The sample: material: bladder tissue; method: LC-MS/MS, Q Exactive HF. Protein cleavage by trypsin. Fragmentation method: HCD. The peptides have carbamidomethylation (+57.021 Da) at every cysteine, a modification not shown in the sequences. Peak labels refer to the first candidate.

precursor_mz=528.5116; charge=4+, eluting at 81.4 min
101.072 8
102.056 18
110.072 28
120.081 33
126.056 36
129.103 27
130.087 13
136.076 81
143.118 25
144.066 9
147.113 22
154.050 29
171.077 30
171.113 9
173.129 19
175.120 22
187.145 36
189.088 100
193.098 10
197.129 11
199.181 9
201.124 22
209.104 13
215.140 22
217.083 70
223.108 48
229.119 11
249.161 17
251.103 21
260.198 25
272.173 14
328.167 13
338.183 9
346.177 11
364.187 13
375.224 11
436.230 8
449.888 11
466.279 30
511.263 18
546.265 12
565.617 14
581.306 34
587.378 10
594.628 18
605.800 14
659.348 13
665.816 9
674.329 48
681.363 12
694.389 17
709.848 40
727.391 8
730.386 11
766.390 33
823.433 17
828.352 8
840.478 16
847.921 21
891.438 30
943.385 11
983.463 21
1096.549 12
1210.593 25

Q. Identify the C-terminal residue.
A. R, that is, arginine.

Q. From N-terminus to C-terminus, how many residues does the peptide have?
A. 17 residues.

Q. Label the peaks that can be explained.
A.
175.12 → y1
338.18 → y2
466.28 → y3
581.31 → y4
694.39 → y5
823.43 → y6
983.46 → y7
1096.55 → y8
1210.59 → y9
605.80 → y9^2
674.33 → y10^2
449.89 → y10^3
709.85 → y11^2
766.39 → y12^2
511.26 → y12^3
847.92 → y13^2
565.62 → y13^3
891.44 → y14^2
594.63 → y14^3
217.08 → b2
665.82 → y10-17^2
189.09 → a2
173.13 → int LS-28
201.12 → int LS
209.10 → int AH
223.11 → int SY-28
229.12 → int ID
251.10 → int SY
346.18 → int LSY-18
364.19 → int LSY
436.23 → int LAHN
102.06 → Imm-E
110.07 → Imm-H
136.08 → Imm-Y

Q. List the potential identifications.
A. SELSYLAHNLCEIDKYR - 0.99

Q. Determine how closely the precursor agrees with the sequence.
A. Theoretical m/z = 528.5111, thus error = +0.9 ppm.

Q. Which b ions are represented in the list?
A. b2.

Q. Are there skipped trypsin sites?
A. Cleavage did not occur after K15; the total is 1.

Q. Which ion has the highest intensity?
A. The peak at m/z 189.088 is assigned to a2, which represents the first 2 residues (SE), charge 1+, minus CO.